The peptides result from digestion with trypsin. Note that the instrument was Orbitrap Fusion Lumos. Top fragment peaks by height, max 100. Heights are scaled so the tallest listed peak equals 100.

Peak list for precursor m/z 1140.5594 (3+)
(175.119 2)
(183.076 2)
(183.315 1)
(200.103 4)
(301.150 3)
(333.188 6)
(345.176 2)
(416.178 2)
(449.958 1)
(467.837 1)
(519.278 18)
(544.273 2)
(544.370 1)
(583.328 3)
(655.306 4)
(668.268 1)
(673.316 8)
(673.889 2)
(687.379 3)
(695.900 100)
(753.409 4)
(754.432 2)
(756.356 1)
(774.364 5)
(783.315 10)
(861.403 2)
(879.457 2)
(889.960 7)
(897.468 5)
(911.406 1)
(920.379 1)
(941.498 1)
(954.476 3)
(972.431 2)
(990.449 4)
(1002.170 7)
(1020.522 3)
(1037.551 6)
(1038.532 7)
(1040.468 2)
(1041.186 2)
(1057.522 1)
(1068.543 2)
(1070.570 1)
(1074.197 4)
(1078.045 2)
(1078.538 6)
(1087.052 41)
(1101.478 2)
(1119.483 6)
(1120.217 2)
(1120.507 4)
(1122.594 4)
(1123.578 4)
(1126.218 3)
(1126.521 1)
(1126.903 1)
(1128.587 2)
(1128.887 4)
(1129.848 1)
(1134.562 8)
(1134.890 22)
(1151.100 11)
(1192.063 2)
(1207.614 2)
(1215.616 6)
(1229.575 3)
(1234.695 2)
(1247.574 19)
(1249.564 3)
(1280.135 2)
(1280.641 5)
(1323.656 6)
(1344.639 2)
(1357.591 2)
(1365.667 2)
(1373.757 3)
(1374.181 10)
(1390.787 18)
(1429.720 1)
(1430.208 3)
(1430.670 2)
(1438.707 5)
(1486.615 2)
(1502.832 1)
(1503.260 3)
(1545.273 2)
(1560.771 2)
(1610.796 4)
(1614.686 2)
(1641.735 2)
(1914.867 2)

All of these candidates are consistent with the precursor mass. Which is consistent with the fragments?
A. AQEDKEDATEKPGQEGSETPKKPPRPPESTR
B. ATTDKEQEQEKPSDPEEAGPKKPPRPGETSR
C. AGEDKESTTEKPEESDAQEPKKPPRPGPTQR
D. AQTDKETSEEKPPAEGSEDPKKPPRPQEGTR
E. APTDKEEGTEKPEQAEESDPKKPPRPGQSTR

D fits best. Matching the b and y ions to the spectrum gives 3 for A, 3 for B, 2 for C, 33 for D and 1 for E.

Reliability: confident, 99%
Fragment annotation: y1+ at 175.119; b2-NH3+ at 183.076; b2+ at 200.103; b3+ at 301.150; y3+ at 333.188; int(TDK) at 345.176; b4+ at 416.178; y9++ at 519.278; b5+ at 544.273; y10++ at 583.328; b6-H2O+ at 655.306; b6+ at 673.316; y12-NH3++ at 687.379; y12++ at 695.900; y13++ at 753.409; b7-H2O+ at 756.356; b7+ at 774.364; b8+ at 861.403; y16++ at 889.960; y17++ at 954.476; b9-H2O+ at 972.431; b9+ at 990.449; y9-NH3+ at 1020.522; y9+ at 1037.551; y19++ at 1038.532; y29+++ at 1074.197; y20-H2O++ at 1078.045; y20-NH3++ at 1078.538; y20++ at 1087.052; b10-H2O+ at 1101.478; b10+ at 1119.483; p-H2O+++ at 1134.562; p-NH3+++ at 1134.890; y21++ at 1151.100; b22++ at 1192.063; y22++ at 1215.616; b11-H2O+ at 1229.575; b11+ at 1247.574; y23++ at 1280.135; y23++ M+1 at 1280.641; y24++ at 1323.656; b12+ at 1344.639; y25-NH3++ at 1365.667; y12-NH3+ at 1373.757; y25++ at 1374.181; y12+ at 1390.787; y26-H2O++ at 1429.720; y26-NH3++ at 1430.208; y26++ at 1438.707; y29++ at 1610.796; b15+ at 1641.735; b18+ at 1914.867